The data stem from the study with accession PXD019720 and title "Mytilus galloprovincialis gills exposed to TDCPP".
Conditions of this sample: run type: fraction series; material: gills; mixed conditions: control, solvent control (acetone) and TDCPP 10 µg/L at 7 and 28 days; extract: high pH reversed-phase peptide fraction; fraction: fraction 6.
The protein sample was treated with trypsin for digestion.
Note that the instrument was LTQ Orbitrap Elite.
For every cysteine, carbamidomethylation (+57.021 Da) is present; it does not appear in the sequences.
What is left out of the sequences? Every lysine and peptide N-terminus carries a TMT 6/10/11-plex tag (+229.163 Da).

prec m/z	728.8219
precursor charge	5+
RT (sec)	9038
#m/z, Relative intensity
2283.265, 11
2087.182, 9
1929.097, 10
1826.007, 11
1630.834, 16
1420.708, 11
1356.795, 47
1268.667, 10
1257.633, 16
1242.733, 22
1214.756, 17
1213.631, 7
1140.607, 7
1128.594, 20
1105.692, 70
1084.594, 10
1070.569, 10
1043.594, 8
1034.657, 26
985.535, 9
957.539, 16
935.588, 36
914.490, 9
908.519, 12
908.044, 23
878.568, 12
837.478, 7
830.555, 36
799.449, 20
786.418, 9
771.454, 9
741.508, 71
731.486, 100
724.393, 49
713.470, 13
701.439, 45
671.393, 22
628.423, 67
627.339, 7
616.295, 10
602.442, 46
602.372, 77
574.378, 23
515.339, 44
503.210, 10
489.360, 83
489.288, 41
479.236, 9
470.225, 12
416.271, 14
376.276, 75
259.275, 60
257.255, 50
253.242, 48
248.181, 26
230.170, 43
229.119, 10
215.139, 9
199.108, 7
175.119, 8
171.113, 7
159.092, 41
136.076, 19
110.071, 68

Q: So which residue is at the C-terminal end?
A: K (lysine).

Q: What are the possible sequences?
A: SVVILHGVAHNPTGVDPTKDQWVEIIK
Posterior probability: 99%

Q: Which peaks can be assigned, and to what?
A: 110.071 [imm H], 159.092 [imm W], 171.113 [int. VA], 199.108 [int. PT], 229.119 [int. VE], 230.170 [whole tag], 376.276 [y1], 416.271 [b2], 470.225 [int. PTGVD], 489.360 [y2], 515.339 [b3], 602.442 [y3], 628.423 [b4], 671.393 [int. DPTK], 713.470 [y4-H2O], 731.486 [y4], 741.508 [b5], 799.449 [int. PTKDQ], 830.555 [y5], 878.568 [b6], 908.044 [y11^2], 935.588 [b7], 985.535 [int. PTKDQW], 1034.657 [b8], 1043.594 [y14^2], 1105.692 [b9], 1356.795 [b11], 1826.007 [b16]

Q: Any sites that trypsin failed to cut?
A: 1, on the C-terminal side of K19.